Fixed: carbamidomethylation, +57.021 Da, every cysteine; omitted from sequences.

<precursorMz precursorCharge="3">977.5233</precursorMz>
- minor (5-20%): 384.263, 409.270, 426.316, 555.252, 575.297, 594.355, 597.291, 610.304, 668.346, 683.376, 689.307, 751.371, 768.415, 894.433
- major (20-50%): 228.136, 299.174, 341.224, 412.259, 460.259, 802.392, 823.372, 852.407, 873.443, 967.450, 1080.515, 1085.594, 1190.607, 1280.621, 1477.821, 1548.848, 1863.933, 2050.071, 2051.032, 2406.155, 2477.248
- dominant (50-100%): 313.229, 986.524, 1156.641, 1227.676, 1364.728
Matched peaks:
- y4, 460.259
- y7, 802.392
- y8, 873.443
- y9, 986.524
- y10, 1085.594
- y11, 1156.641
- y12, 1227.676
- y13, 1364.728
- y14, 1477.821
- y15, 1548.848
- y18, 1863.933
- y20, 2050.071
- y24, 2477.248
- b3, 228.136
- b4, 341.224
- b8, 768.415
- int(LAN), 299.174
- int(ILAN), 412.259
Shortlist:
1) IGGILANELSVDEAALHAAVIAINDAVDR, probability 0.99
Mods: none; Cleavages seen: 16 of 28; Source protein: IQ motif containing GTPase activating protein 2 (IQGAP2, A0A671TM12); Organism: Sparus aurata; Neutral mass: 2929.548 Da; Order not fixed by the main ion series: I1-G3, A6-E8, S10-V11, D12-A14, I23-D25, A26-R29

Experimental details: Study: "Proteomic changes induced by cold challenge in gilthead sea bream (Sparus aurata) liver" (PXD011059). The sample was taken from Sparus aurata. The sample: material: liver (pool of three fish); time: t1 (end of 4-week cooling to 11 °C); medium: experimental feed formulation; setting: recirculating aquaculture system tanks; extract: urea/thiourea/CHAPS protein extract, filter-aided tryptic digest. Protease for the digest: trypsin. The experiment used Q-Tof Ultima as its mass spectrometer.